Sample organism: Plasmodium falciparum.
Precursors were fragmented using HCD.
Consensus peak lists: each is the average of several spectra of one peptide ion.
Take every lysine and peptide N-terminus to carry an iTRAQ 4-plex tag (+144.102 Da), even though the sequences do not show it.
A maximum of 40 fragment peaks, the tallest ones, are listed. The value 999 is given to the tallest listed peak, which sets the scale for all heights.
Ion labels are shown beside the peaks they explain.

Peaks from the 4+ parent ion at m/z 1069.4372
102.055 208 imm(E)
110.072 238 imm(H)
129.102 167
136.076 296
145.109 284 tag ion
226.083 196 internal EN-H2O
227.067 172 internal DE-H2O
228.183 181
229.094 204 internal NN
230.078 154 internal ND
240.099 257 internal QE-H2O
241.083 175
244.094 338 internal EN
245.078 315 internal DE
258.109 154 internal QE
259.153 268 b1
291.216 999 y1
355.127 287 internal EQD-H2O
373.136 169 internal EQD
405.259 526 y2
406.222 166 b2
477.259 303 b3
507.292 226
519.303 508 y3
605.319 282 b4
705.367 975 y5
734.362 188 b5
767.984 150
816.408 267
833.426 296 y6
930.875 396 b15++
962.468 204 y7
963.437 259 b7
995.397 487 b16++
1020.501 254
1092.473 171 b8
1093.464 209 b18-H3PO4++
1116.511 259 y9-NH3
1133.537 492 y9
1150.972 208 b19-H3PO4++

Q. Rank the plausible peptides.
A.
- NFAQENDETHGEDNDELT[Phospho]DEEQDELGNEQGENNK	fairly confident
- NFAQENDET[Phospho]HGEDNDELTDEEQDELGNEQGENNK	doubtful

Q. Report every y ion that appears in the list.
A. y1, y2, y3, y5, y6, y7 and y9.

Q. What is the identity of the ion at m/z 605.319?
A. The signal at m/z 605.319 is annotated b4: the first 4 residues (NFAQ), charge 1+.

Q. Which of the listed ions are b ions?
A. b1, b2, b3, b4, b5, b7, b8, b15 and b16.